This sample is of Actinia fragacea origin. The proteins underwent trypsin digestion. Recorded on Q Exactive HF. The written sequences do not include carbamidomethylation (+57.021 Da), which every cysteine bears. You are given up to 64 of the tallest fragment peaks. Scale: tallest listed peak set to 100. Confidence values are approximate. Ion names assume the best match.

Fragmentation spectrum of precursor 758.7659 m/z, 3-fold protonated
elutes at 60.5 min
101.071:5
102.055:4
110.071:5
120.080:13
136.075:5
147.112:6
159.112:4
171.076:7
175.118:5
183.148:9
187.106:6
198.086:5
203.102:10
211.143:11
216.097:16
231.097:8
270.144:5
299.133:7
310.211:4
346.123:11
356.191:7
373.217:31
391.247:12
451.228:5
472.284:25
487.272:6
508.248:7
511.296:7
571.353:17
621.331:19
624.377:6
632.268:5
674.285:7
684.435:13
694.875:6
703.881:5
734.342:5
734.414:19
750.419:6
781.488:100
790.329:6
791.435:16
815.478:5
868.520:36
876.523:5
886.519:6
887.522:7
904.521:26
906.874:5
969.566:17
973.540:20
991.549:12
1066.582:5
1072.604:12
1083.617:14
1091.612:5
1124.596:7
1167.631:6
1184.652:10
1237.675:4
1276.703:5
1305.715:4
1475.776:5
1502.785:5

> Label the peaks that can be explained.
{"175.118": "y1 +R", "373.217": "y3 +PT", "472.284": "y4 +V", "571.353": "y5 +V", "684.435": "y6 +L", "781.488": "y7 +P", "391.247": "y7^2", "868.520": "y8 +S", "969.566": "y9 +T", "1083.617": "y10 +N", "1184.652": "y11 +T", "451.228": "b4", "508.248": "b5 +G", "621.331": "b6 +L", "734.414": "b7 +I", "791.435": "b8 +G", "904.521": "b9 +I", "991.549": "b10 +S", "1305.715": "b13 +VTN", "703.881": "b14^2 +T", "356.191": "y3-NH3", "1066.582": "y10-NH3", "1167.631": "y11-NH3", "973.540": "b10-H2O", "487.272": "b10-H2O^2", "1072.604": "b11-H2O", "694.875": "b14-H2O^2", "1475.776": "b15-H2O", "876.523": "a9", "159.112": "internal SV-CO", "183.148": "internal PL-CO", "187.106": "internal SV", "198.086": "internal TN-H2O", "211.143": "internal PL", "216.097": "internal TN", "310.211": "internal PLV", "102.055": "immonium E", "110.071": "immonium H"}

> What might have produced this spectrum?
ALEHGLIGISVTNTSPLVVPTR, 0.99
Apparently also in the isolation window: TEDMANLTYLNEASVIHNLK/3 at m/z 759.38, with y1 147.112, b2 231.097, b3 346.123, y4 511.296, y5 624.377, y10 1124.596, y11 1237.675